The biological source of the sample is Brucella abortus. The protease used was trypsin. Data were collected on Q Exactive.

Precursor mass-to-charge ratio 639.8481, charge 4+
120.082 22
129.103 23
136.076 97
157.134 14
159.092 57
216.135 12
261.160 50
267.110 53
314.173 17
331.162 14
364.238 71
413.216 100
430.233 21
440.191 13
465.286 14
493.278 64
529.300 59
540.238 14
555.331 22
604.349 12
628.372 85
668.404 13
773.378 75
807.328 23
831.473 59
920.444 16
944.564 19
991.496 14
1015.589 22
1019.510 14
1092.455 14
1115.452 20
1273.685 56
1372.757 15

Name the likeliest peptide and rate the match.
{"SKDVVVVGGGNTAVEEALYLSHIAK": "99%"}

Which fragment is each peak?
555.33 y5; 668.40 y6; 831.47 y7; 944.56 y8; 1015.59 y9; 1273.69 y11; 1372.76 y12; 216.14 b2; 331.16 b3; 430.23 b4; 529.30 b5; 628.37 b6; 129.10 y1-H2O; 314.17 internal DVV; 136.08 imm(Y)

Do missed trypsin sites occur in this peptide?
The enzyme failed to cut after K2, giving a count of 1.

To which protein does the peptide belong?
Thioredoxin reductase (trxB, Q57C14), residues 146 to 170.

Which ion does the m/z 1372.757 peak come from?
It is y12 at m/z 1372.757: the last 12 residues (VEEALYLSHIAK), charge 1+.